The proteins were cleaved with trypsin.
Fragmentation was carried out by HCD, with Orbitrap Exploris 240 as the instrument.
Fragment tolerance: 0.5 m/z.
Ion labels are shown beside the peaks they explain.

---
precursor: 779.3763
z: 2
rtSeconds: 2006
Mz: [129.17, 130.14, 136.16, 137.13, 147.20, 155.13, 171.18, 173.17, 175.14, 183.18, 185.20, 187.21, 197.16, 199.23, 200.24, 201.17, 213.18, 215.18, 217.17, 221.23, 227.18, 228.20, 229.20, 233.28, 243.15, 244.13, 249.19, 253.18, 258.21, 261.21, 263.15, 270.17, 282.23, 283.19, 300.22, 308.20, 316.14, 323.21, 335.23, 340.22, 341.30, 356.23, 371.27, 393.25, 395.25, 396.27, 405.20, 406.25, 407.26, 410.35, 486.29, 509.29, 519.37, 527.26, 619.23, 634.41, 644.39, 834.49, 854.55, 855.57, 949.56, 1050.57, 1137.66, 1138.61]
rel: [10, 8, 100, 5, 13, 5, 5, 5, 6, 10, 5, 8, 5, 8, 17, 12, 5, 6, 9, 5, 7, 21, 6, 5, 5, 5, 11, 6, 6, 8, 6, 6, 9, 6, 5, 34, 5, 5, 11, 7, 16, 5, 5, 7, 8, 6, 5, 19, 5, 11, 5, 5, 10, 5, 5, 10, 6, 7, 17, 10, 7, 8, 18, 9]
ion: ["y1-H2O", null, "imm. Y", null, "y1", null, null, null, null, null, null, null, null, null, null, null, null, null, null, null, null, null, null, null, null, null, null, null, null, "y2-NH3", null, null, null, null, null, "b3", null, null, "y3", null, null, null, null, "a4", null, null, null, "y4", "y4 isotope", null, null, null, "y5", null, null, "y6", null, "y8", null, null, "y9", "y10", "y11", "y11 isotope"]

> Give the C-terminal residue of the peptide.
K, that is, lysine.

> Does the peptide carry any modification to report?
No, nothing to report.

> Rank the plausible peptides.
1. SGYLSTDTVDIAGMK [almost certain, 99%]

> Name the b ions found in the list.
b3.